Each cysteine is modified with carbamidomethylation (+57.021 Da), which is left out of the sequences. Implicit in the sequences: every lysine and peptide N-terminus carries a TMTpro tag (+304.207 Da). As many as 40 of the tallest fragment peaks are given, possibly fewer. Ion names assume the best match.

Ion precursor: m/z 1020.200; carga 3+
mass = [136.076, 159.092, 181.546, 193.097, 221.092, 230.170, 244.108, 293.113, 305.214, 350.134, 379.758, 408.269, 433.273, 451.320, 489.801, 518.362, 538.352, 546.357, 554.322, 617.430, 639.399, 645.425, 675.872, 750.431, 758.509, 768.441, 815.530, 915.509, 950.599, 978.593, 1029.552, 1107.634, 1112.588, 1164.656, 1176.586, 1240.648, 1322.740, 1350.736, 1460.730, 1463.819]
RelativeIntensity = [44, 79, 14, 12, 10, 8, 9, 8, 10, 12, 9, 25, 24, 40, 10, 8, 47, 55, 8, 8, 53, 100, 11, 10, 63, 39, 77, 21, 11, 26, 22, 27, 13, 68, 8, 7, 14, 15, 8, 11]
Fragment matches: 136.076 = imm. Y, 159.092 = imm. W, 193.097 = internal GY-CO, 221.092 = internal GY, 244.108 = internal GW, 293.113 = internal YE, 305.214 = cleaved tag, 350.134 = internal GYE, 433.273 = b2, 451.320 = y1, 518.362 = a3, 538.352 = y2, 546.357 = b3, 617.430 = a4, 639.399 = y3, 645.425 = b4, 750.431 = y4-H2O, 758.509 = b5, 768.441 = y4, 815.530 = b6, 915.509 = y5, 950.599 = a7, 978.593 = b7, 1029.552 = y6, 1107.634 = b8, 1112.588 = y7-CH4SO, 1164.656 = b9, 1176.586 = y7, 1240.648 = y8-CH4SO, 1322.740 = a10, 1350.736 = b10, 1460.730 = y10-CH4SO, 1463.819 = b11
Peptide candidates:
* GALVLGYEGWLAGYQM[Oxidation]NFETSK	99%
Elemental formula: C128[13C]14H214N28[15N]4O40S
Calculated mass: 3057.5767 Da
Intensity explained: 92%
Cleavages seen: 17 of 21
From protein: Non-selective voltage-gated ion channel VDAC1 (Vdac1, Q60932)
Position in protein: 153-174
Protein's organism: Mus musculus
Neutral mass: 3057.578 Da
Order taken from the database: G1-A2, A12-Q15

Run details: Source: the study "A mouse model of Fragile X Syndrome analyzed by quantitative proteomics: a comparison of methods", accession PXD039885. Organism(s): Mus musculus. Conditions of this sample: material: cerebellum; tmt mix: wild type and Fmr1 knockout. Proteins were digested with trypsin. Acquired on Orbitrap Eclipse with HCD.